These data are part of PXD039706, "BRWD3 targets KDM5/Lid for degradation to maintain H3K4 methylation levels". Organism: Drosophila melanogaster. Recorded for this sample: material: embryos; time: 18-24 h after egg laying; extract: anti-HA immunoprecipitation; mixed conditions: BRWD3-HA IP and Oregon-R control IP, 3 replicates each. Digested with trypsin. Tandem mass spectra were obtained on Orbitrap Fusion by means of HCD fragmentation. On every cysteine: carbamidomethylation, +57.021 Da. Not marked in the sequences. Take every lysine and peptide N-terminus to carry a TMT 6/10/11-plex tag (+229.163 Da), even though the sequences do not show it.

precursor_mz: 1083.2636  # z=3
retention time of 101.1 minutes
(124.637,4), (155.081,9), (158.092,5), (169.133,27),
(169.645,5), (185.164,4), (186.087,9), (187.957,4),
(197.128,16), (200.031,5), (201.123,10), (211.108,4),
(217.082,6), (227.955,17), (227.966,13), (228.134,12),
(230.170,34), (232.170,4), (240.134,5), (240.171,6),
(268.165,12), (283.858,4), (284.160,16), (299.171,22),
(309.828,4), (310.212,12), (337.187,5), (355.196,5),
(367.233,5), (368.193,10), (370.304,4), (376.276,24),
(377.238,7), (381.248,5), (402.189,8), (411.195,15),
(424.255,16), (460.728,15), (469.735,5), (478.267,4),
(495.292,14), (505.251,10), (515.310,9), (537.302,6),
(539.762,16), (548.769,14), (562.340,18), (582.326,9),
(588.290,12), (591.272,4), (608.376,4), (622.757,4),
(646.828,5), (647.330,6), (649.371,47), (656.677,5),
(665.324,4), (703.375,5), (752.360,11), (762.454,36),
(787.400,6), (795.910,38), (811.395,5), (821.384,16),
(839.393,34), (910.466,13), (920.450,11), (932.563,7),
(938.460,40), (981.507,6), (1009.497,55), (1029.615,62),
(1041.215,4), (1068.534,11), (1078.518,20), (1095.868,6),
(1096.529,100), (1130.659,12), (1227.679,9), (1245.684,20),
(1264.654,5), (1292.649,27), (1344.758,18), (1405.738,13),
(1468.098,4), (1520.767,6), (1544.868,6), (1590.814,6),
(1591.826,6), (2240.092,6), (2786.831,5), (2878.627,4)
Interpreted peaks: 376.28: y_1 +K | 562.34: y_3 +GE | 649.37: y_4 +S | 762.45: y_5 +L | 932.56: y_7 +GI | 1029.62: y_8 +P | 515.31: y_8(2+) | 1130.66: y_9 +T | 1245.68: y_10 +D | 1344.76: y_11 +V | 1544.87: y_13 +SI | 377.24: b_1 +F | 665.32: b_3 +QC | 752.36: b_4 +S | 839.39: b_5 +S | 938.46: b_6 +V | 1009.50: b_7 +A | 1096.53: b_8 +S | 1292.65: b_10 +PV | 1405.74: b_11 +L | 1590.81: b_13 +NA | 1227.68: y_10-H2O | 821.38: b_5-H2O | 920.45: b_6-H2O | 1078.52: b_8-H2O | 811.40: a_5 | 910.47: a_6 | 981.51: a_7 | 1068.53: a_8 | 1264.65: a_10 | 155.08: internal-PG | 158.09: internal-NA-CO | 169.13: internal-PV-CO | 186.09: internal-NA | 197.13: internal-PV | 201.12: internal-IS | 217.08: internal-DT | 228.13: internal-LN | 268.17: internal-PGI | 284.16: internal-SPV | 299.17: internal-LNA | 310.21: internal-PVL | 355.20: internal-VASP | 381.25: internal-PGIL | 424.26: internal-PVLN | 495.29: internal-PVLNA | 608.38: internal-PVLNAI | 230.17: cleaved tag | 1591.83: b_13+i
Rank 1: FQCSSVASPVLNAISIVDTPGILSGEK (confidence 99%)
Formula: C138[13C]8H241N33[15N]2O45S
Precursor mass error: +3.5 ppm
Intensity explained: 73%
Bonds covered: 20 of 26
Neutral mass: 3246.769 Da
Residues the ladder does not order: Q2-C3, P9-V10, N12-A13, S15-I16, G21-I22, G25-E26